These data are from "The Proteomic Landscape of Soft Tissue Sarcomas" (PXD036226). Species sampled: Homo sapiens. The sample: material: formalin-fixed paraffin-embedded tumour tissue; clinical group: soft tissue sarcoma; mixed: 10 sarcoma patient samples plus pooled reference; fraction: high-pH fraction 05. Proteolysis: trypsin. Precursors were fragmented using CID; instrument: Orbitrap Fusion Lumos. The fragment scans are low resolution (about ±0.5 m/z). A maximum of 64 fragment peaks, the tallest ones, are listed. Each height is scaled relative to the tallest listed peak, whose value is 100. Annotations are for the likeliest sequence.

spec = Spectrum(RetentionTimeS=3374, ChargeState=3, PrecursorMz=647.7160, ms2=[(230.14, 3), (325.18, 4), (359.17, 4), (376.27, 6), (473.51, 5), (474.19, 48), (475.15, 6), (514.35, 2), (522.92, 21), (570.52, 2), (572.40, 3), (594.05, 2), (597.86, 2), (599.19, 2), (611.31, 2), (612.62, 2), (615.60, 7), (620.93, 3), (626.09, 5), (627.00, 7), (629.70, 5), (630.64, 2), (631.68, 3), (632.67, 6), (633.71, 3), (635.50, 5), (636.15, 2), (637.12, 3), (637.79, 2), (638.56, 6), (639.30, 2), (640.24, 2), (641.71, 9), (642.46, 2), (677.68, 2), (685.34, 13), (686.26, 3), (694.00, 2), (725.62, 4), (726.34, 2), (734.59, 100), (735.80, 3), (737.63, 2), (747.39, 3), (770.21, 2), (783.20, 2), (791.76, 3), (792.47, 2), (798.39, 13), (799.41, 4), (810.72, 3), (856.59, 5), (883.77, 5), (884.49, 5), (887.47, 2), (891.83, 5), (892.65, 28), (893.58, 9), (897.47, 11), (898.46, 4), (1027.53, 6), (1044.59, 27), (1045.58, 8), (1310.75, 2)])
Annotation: {"747.39": "y4", "1044.59": "y7", "522.92": "y7++", "572.40": "y8++", "734.59": "y11++", "359.17": "b1", "474.19": "b2", "685.34": "b4", "798.39": "b5", "897.47": "b6", "597.86": "b9++", "475.15": "b2 isotope", "686.26": "b4 isotope", "799.41": "b5 isotope", "898.46": "b6 isotope", "1045.58": "y7 isotope"}
Likeliest peptide: (tmt)-EDPNLVPSISNK(tmt)R(me) (likely)
Neutral mass: 1940.126 Da